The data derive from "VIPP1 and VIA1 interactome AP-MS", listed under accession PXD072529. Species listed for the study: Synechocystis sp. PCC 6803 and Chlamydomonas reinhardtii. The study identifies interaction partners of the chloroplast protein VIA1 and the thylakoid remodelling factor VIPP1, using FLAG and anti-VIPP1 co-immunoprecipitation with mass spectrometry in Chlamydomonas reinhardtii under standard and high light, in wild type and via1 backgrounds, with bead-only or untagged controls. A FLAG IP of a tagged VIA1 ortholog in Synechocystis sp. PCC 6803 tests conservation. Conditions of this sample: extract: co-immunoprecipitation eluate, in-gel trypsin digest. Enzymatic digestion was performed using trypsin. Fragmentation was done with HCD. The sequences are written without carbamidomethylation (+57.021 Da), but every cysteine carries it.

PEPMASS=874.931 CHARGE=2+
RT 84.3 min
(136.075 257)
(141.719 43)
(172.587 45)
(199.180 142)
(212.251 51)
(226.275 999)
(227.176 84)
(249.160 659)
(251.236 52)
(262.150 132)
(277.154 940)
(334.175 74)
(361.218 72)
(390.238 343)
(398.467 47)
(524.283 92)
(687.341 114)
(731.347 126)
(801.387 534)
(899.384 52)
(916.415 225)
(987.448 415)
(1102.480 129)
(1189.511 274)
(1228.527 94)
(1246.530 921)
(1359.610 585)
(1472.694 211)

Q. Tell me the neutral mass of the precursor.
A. The calculation (m/z − 1.00728) × 2 returns 1747.847 Da.

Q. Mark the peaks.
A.
y2 +SR	262.150
y3 +V	361.218
y4 +Y	524.283
y5 +Y	687.341
y6 +N	801.387
y7 +N[Deamidated]	916.415
y8 +A	987.448
y9 +D	1102.480
y10 +S	1189.511
y11 +G	1246.530
y12 +L	1359.610
y13 +I	1472.694
b2 +YI	277.154
b3 +I	390.238
y7-NH3	899.384
y11-H2O	1228.527
a2	249.160
internal-II-CO	199.180
internal-II	227.176
imm(Y)	136.075

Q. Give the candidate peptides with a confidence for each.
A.
1. YIILGSDAN[Deamidated]NYYVSR (fairly confident)

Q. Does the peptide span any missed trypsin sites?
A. None.

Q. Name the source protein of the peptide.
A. TROVE domain-containing protein (CHLRE_10g447800v5, A0A2K3DAY9, Chlamydomonas reinhardtii), residues 36 to 50; the same sequence is also encoded elsewhere (other genes: 1).

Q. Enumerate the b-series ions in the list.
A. b2 and b3.